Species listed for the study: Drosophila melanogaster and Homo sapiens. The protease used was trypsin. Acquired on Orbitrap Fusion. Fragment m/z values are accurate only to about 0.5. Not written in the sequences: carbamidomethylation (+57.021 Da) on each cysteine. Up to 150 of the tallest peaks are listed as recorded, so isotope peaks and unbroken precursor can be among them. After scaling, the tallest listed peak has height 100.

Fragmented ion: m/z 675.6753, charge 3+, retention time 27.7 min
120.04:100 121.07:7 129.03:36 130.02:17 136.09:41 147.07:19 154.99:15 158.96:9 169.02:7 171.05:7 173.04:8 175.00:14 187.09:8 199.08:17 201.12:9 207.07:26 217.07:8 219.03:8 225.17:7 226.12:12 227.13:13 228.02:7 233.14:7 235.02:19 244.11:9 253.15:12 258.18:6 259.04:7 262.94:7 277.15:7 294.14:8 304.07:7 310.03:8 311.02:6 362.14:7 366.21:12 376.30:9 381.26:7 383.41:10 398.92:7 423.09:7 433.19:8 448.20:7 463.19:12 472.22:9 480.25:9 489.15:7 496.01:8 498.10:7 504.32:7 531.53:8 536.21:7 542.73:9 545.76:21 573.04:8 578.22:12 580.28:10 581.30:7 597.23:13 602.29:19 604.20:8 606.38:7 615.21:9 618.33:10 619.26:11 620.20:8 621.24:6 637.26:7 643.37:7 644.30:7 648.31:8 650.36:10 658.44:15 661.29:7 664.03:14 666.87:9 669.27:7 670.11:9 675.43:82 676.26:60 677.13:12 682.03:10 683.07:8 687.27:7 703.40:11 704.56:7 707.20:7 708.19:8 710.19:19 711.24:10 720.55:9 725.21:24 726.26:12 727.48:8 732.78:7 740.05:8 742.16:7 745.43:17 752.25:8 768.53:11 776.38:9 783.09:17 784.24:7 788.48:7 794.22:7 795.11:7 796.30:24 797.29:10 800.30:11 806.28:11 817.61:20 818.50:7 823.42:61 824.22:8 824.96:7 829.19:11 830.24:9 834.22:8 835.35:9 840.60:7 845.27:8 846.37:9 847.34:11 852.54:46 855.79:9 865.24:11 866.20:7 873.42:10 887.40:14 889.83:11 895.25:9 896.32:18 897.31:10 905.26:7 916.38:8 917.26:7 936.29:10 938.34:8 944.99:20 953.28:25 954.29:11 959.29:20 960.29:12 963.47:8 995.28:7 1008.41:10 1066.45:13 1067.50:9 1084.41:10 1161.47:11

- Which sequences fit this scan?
  VGDKWYGFIYAFTDSKK [99%]

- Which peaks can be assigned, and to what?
  147.07 is y_1 +K, 362.14 is y_3 +SK, 578.22 is y_5 +TD, 725.21 is y_6 +F, 796.30 is y_7 +A, 959.29 is y_8 +Y, 480.25 is y_8++, 963.47 is y_16++, 806.28 is b_7, 953.28 is b_8 +F, 1066.45 is b_9 +I, 615.21 is b_10++ +Y, 707.20 is y_6-H2O, 708.19 is y_6-NH3, 823.42 is b_14-H2O++, 129.03 is a_2 or y_1-H2O, 120.04 is F immonium, 136.09 is Y immonium, 158.96 is W immonium, 726.26 is y_6 isotope, 797.29 is y_7 isotope, 954.29 is b_8 isotope, 960.29 is y_8 isotope, 1067.50 is b_9 isotope